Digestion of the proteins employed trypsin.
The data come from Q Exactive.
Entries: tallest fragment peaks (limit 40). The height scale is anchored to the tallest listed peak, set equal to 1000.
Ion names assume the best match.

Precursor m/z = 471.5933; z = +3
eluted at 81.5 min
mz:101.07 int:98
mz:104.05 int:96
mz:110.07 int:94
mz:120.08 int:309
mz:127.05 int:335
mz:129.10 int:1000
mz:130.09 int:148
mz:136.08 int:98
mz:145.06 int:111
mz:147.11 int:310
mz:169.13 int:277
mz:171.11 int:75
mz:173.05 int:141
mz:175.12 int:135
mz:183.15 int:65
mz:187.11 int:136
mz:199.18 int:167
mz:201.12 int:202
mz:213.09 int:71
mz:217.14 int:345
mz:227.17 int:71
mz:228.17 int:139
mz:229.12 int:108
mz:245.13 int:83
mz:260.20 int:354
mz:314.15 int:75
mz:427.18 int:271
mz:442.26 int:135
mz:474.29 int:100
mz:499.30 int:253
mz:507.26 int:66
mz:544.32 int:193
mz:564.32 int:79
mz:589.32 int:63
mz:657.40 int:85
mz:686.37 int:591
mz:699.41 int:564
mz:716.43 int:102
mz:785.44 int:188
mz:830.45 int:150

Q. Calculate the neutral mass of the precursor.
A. Evaluating 3 × (m/z − 1.00728) gives 1411.758 Da.

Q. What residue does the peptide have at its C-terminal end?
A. Lysine, i.e. K.

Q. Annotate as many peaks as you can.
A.
y_1 +K 147.11
y_2 +I 260.20
y_4 +VD 474.29
y_5 +D 589.32
y_6 +P 686.37
y_7 +V 785.44
y_10 2+ +DVK 564.32
b_2 +GD 173.05
y_1-H2O 129.10
y_1-NH3 130.09
a_2 145.06
PDVD internal 427.18
DVKV internal 442.26

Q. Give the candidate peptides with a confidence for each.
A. GDIDVKVPDVDIK 0.99

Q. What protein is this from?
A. AHNAK nucleoprotein (AHNAK, A0A671VWS5), residues 2246 to 2258.

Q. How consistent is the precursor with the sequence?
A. A theoretical m/z of 471.5926 puts the error at +1.6 ppm.